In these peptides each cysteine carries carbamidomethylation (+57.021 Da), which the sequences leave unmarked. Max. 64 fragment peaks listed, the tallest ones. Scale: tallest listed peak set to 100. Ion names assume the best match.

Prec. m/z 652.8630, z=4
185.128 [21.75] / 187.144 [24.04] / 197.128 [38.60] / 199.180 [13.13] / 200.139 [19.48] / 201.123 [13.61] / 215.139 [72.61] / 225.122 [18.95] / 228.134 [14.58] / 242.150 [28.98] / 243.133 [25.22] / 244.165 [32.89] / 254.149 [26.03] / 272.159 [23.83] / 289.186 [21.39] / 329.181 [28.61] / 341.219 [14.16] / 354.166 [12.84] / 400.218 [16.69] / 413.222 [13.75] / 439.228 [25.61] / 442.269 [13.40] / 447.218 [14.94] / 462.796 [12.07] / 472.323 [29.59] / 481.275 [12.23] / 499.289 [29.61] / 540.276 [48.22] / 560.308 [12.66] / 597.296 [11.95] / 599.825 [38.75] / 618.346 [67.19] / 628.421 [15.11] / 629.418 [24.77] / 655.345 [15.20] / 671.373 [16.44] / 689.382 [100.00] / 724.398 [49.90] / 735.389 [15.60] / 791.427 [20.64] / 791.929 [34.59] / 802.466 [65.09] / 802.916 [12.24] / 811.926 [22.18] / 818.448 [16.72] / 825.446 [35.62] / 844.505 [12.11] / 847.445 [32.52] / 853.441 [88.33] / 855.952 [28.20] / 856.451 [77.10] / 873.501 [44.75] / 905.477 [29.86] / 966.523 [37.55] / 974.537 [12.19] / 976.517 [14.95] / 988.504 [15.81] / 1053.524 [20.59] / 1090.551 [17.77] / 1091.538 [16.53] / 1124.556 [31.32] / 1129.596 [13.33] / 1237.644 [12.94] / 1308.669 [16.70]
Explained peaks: y3 +AAK at 289.186, y6 +SEI at 618.346, y7 +A at 689.382, y8 +L at 802.466, y9 +A at 873.501, b3 +GTI at 272.159, b4 +Q at 400.218, b5 +V at 499.289, b13++ at 655.345, b16++ +LEA at 811.926, y2-H2O at 200.139, y2-NH3 at 201.123, y7-H2O at 671.373, b3-H2O at 254.149, b5-H2O at 481.275, b16-H2O++ at 802.916, a3 at 244.165, int. IQV at 341.219
Best match: GTIQVPAAADKEQLEALALASEIAAK - fairly high, 90%
PTMs: none; Explained intensity: 31%; Backbone bonds with an ion: 10 of 25; Order not shown by the fragments: G1-I3, P6-Q13, L14-A16, S21-I23, A24-K26

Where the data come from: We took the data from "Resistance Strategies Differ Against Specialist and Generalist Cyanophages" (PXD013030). Sample conditions: organism: Synechococcus; treatment: uninfected. Proteolysis: trypsin. The spectra come from Q Exactive, and fragmentation was by HCD.